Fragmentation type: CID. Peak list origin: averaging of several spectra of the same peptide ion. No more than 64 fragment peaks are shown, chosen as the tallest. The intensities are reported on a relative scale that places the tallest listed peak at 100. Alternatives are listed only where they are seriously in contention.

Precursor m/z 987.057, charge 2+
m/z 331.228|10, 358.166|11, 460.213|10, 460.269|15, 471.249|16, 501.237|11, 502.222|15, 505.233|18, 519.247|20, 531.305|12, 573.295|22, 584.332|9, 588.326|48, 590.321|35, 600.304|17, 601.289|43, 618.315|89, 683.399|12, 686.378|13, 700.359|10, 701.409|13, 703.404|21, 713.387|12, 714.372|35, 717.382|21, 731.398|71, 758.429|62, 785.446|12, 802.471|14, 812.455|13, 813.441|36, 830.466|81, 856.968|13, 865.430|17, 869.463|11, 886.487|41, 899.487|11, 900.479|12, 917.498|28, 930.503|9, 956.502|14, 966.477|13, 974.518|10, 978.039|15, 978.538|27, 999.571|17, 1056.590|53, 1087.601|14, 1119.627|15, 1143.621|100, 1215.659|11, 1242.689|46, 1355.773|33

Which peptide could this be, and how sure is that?
LFGSNVLVSGLQGLGAEIAK
Probability: 99%

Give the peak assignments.
331.228 = y3, 358.166 = internal-GSNV, 460.269 = y4, 501.237 = b5-H2O, 502.222 = b5-NH3, 519.247 = b5, 531.305 = y5, 588.326 = y6, 590.321 = a6, 600.304 = b6-H2O, 601.289 = b6-NH3, 618.315 = b6, 683.399 = y7-H2O, 701.409 = y7, 703.404 = a7, 713.387 = b7-H2O, 714.372 = b7-NH3, 731.398 = b7, 758.429 = y8, 802.471 = a8, 812.455 = b8-H2O, 813.441 = b8-NH3, 830.466 = b8, 856.968 = y18++, 869.463 = y9-NH3, 886.487 = y9, 899.487 = b9-H2O, 900.479 = b9-NH3, 917.498 = b9, 930.503 = y19++, 956.502 = b10-H2O, 974.518 = b10, 978.039 = precursor-H2O++, 978.538 = precursor-NH3++, 999.571 = y10, 1056.590 = y11, 1087.601 = b11, 1143.621 = y12, 1215.659 = b12, 1242.689 = y13, 1355.773 = y14